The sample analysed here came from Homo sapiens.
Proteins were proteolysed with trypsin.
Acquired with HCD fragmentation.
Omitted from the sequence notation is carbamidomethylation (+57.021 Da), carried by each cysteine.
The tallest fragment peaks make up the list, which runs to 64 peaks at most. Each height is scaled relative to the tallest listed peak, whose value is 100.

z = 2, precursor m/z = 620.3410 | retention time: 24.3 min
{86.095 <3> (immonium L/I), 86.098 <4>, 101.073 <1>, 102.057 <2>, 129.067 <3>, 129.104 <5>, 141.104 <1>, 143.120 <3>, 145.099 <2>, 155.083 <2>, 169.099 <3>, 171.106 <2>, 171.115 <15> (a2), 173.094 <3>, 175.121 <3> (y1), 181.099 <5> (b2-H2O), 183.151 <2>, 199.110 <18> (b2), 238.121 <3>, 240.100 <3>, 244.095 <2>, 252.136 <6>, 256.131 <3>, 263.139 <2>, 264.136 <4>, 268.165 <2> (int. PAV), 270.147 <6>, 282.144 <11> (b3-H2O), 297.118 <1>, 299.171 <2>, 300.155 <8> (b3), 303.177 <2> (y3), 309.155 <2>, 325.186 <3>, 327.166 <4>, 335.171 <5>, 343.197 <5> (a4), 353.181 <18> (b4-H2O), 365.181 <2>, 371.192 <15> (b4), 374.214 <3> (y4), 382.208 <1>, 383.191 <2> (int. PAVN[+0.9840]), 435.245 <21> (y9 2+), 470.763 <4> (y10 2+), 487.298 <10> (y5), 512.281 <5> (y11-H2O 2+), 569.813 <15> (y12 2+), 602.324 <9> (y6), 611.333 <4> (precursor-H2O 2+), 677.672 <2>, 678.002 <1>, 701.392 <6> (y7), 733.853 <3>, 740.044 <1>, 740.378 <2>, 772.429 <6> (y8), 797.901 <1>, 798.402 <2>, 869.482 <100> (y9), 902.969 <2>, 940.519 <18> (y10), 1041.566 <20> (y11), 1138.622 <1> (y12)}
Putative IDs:
1. TPTAPAVN[+0.9840]LAGAR - 0.99
Modifications: deamidation on N8; Calculated mass: 1238.6619 Da; Matched intensity: 77%; Bonds covered: 11 of 12; Protein: Serine/arginine repetitive matrix protein 2 (SRRM2, Q9UQ35); Protein positions: 2289-2301; Neutral mass: 1238.667 Da; Residues the ladder does not order: G11-A12